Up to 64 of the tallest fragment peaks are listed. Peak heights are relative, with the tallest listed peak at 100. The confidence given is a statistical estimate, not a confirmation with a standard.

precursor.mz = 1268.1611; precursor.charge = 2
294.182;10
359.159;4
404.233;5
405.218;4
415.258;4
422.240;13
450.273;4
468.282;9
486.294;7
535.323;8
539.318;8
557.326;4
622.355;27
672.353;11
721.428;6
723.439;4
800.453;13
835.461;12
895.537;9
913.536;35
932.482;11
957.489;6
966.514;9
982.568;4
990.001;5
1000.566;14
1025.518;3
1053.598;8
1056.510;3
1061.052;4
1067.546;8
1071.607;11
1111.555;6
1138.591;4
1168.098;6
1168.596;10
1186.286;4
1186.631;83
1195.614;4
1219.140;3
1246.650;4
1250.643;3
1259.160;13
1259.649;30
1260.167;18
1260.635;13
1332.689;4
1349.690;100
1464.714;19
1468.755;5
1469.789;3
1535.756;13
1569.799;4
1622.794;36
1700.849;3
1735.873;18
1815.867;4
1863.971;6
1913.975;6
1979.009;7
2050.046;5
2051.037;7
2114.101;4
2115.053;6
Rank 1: VTLTAADKLSADPNATMNVSLQFK
Assignment confidence: near certain, 99%
Monoisotopic mass: 2534.3050 Da
Precursor error: +1.0 ppm
Share of listed intensity explained: 89%
Protein: Type VI secretion system-associated protein (MXAN_4807, Q1D305)
Species: Myxococcus xanthus
Neutral mass: 2534.308 Da
Order not fixed by the main ion series: V1-T2, P13-N14, F23-K24
Labelled peaks:
ion	m/z
y2	294.182
y3	422.240
y4	535.323
y5	622.355
y6	721.428
y7	835.461
y8	966.514
y9	1067.546
y10	1138.591
y12	1349.690
y13	1464.714
y14	1535.756
y15	1622.794
y16	1735.873
y17	1863.971
y17(2+)	932.482
y18	1979.009
y18(2+)	990.001
y19	2050.046
y19(2+)	1025.518
y20(2+)	1061.052
y21(2+)	1111.555
y22(2+)	1168.098
b4	415.258
b5	486.294
b6	557.326
b7	672.353
b8	800.453
b9	913.536
b10	1000.566
b11	1071.607
b12	1186.631
b15	1468.755
b16	1569.799
b17	1700.849
b19	1913.975
b19(2+)	957.489
b21	2114.101
y3-H2O	404.233
y3-NH3	405.218
b5-H2O	468.282
b6-H2O	539.318
b9-H2O	895.537
b10-H2O	982.568
b11-H2O	1053.598
precursor-H2O(2+)	1259.160
precursor-NH3(2+)	1259.649
int(TAAD)	359.159
y22(2+) 13C	1168.596
y19 13C	2051.037

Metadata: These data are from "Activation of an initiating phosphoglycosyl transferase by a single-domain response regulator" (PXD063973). The sample was prepared from Myxococcus xanthus DK 1622. Recorded for this sample: strain: DK1622 background; material: cells. Proteolysis was carried out with trypsin. The fragmentation method was HCD, and the measurements were made on Orbitrap Exploris 480.